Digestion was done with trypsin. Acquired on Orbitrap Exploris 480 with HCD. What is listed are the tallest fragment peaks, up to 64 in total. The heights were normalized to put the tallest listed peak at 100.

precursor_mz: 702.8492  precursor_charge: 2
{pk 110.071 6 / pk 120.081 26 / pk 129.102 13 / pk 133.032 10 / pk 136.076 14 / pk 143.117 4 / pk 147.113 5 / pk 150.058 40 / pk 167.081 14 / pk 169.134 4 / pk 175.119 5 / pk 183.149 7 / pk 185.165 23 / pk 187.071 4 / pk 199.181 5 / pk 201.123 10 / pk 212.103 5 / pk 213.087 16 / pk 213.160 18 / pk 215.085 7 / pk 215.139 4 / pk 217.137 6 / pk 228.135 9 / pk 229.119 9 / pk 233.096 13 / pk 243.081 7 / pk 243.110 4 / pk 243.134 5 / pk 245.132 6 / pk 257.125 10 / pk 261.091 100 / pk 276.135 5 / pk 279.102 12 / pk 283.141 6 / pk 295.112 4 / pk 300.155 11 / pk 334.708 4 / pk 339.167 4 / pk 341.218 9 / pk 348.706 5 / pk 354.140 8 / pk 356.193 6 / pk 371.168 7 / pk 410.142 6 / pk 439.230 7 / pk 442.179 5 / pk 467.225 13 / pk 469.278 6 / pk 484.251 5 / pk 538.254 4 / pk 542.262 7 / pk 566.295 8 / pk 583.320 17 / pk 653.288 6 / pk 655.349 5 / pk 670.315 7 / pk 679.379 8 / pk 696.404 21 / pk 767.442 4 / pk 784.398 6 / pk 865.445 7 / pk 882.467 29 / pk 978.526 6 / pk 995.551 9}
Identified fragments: y1 150.058, a2 185.165, internal-AD 187.071, internal-DL-CO 201.123, b2 213.160, internal-LM-CO 217.137, internal-VQ 228.135, internal-DL 229.119, internal-QN 243.110, internal-LM 245.132, internal-QQ 257.125, y2-H2O 261.091, y2 279.102, internal-IAD 300.155, b3 341.218, internal-VQQ 356.193, internal-QQN 371.168, y3 410.142, b4 469.278, internal-QQNI 484.251, b5-NH3 566.295, b5 583.320, b6-NH3 679.379, b6 696.404, b7 767.442, b8-NH3 865.445, b8 882.467, b9-NH3 978.526, b9 995.551
Proposed peptide: LVQQNIADLMEM
Estimated probability: 0.99
Next best: nothing close
Modifications: none
Formula: C59H101N15O20S2
Theoretical neutral mass: 1403.6789 Da
Error: +3.5 ppm
Share of listed intensity explained: 61%
Cleavages seen: 10 of 11
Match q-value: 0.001
Precursor neutral mass: 1403.684 Da
Residues the ladder does not order: L1-V2